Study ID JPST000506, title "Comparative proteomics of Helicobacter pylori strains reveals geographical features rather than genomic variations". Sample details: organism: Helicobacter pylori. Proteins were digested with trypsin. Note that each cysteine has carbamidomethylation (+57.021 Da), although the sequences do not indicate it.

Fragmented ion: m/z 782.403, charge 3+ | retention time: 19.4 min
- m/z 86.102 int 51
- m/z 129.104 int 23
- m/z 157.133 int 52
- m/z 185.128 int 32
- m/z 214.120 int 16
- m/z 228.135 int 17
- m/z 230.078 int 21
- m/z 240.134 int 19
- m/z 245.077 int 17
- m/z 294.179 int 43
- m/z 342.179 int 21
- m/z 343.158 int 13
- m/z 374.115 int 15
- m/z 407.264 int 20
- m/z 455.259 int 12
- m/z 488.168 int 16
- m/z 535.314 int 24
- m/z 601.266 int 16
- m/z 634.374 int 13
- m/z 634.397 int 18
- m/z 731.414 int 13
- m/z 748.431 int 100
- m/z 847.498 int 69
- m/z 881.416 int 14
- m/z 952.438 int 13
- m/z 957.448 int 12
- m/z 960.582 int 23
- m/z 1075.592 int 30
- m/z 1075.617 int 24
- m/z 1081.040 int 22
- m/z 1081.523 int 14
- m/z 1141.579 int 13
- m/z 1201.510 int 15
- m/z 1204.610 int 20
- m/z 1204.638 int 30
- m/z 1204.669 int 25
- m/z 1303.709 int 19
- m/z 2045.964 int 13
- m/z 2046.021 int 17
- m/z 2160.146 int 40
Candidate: ALNDEELEKVEDLVNVQIFK, probability 99%
Elemental formula: C104H169N25O36
Matched intensity: 60%
Cleavages seen: 11 of 19
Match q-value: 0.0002
Neutral mass: 2344.187 Da
Residues whose order the peaks leave open: A1-L2, N3-K9, F19-K20
Explained peaks:
ion	m/z
a2	157.133
b2	185.128
internal-LN	228.135
internal-ND	230.078
internal-DE	245.077
y2	294.179
internal-LND	343.158
internal-DEE	374.115
y3	407.264
internal-NVQI	455.259
y4	535.314
y5	634.397
y6-NH3	731.414
y6	748.431
y7	847.498
y8	960.582
y9	1075.617
y18^2+	1081.040
b10	1141.579
y10	1204.669
y11	1303.709